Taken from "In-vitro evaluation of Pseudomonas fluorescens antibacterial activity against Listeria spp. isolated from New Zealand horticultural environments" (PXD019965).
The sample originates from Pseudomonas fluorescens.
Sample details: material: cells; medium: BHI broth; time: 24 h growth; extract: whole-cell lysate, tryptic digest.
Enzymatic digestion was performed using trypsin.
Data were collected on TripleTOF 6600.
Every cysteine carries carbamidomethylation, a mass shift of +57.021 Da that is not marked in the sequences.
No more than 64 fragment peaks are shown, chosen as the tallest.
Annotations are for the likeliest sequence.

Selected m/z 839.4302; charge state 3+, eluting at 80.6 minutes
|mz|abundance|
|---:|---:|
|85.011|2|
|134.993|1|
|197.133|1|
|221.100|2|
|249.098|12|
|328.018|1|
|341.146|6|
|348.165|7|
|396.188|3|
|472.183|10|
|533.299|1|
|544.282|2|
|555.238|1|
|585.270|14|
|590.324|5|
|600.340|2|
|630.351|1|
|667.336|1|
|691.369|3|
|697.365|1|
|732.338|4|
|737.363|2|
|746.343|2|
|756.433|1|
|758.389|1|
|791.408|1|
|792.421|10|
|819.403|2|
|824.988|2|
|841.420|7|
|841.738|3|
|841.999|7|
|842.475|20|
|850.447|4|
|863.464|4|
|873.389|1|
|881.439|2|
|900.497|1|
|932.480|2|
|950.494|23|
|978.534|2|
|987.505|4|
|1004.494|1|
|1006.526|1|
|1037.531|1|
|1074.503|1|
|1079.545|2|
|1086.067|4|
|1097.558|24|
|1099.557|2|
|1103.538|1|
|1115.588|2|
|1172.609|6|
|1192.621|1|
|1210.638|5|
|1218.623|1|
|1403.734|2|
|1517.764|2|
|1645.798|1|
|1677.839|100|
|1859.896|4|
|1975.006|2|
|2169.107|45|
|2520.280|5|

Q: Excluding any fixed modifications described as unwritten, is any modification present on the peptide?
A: Yes, record cyclisation to pyroglutamate on the N-terminus.

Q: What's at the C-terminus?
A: Arginine, written R.

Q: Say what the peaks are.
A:
a2 221.100
b2 249.098
b3 348.165
b5 544.282
y7 737.363
b7 756.433
y8 850.447
y9 978.534
y10 1115.588
y11 1172.609
y14 1517.764
y17 1859.896
y20 2169.107

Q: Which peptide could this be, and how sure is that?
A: [-17.0265]-QHVPVLVNEDMVGHKLGEFAGTR 99%

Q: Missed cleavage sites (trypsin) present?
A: After K15; 1 in total.

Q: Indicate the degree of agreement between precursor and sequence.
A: Error in ppm: +1.8 (calculated m/z 839.4287).